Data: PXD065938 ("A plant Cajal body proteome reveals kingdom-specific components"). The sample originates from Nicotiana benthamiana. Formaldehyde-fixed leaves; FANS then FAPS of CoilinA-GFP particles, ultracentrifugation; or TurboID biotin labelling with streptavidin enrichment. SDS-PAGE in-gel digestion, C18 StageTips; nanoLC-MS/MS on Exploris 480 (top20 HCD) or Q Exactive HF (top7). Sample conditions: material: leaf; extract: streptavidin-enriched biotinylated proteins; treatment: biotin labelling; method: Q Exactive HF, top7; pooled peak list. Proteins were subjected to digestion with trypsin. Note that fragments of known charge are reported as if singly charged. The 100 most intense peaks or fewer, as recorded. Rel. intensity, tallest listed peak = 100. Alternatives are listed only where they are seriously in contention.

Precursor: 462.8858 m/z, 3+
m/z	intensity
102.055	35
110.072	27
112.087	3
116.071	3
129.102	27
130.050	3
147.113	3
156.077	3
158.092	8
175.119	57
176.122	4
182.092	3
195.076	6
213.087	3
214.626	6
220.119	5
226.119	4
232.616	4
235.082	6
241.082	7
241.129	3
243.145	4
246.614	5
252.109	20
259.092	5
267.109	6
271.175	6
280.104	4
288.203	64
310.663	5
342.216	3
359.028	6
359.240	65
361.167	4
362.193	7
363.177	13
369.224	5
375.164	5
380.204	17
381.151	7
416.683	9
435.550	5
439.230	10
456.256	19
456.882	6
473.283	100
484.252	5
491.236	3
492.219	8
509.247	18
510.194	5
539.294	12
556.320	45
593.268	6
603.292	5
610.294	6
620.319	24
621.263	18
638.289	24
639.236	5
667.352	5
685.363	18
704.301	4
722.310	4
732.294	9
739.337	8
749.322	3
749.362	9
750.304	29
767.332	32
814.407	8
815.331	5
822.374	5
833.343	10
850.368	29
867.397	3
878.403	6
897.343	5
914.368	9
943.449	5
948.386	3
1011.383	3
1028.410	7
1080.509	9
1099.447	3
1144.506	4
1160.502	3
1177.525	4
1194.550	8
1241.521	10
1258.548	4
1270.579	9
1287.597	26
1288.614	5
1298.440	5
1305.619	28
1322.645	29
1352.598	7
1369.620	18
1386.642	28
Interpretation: KNHEEEM[Oxidation]NALR, almost certain, 99%
Modifications: oxidation on M7; Chemical formula: C55H91N19O21S; Theoretical neutral mass: 1385.6358 Da; Explained intensity: 73%; Bonds covered: 10 of 10; Observed mass: 1385.636 Da; Order not fixed by the main ion series: none
Assignments:
* 175.119 = y1
* 288.203 = y2
* 359.240 = y3
* 473.283 = y4
* 620.319 = y5
* 310.663 = y5++
* 749.362 = y6
* 878.403 = y7
* 1144.506 = y9
* 1258.548 = y10
* 243.145 = b2
* 380.204 = b3
* 509.247 = b4
* 638.289 = b5
* 767.332 = b6
* 914.368 = b7
* 1028.410 = b8
* 1099.447 = b9
* 158.092 = y1-NH3
* 271.175 = y2-NH3
* 342.216 = y3-NH3
* 456.256 = y4-NH3
* 556.320 = y5-CH4SO
* 603.292 = y5-NH3
* 685.363 = y6-CH4SO
* 814.407 = y7-CH4SO
* 943.449 = y8-CH4SO
* 1080.509 = y9-CH4SO
* 1194.550 = y10-CH4SO
* 1241.521 = y10-NH3
* 226.119 = b2-NH3
* 362.193 = b3-H2O
* 363.177 = b3-NH3
* 182.092 = b3-NH3++
* 491.236 = b4-H2O
* 492.219 = b4-NH3
* 246.614 = b4-NH3++
* 621.263 = b5-NH3
* 749.322 = b6-H2O
* 750.304 = b6-NH3
* 375.164 = b6-H2O++
* 850.368 = b7-CH4SO
* 897.343 = b7-NH3
* 1011.383 = b8-NH3
* 610.294 = a5
* 739.337 = a6
* 456.882 = precursor-H2O+++
* 1386.642 = precursor
* 241.082 = EE-H2O internal
* 252.109 = NH internal
* 259.092 = EE internal
* 267.109 = HE internal
* 381.151 = NHE internal
* 510.194 = NHEE internal
* 102.055 = Imm-E
* 110.072 = Imm-H
* 112.087 = Imm-R-NH3
* 176.122 = y1 M+1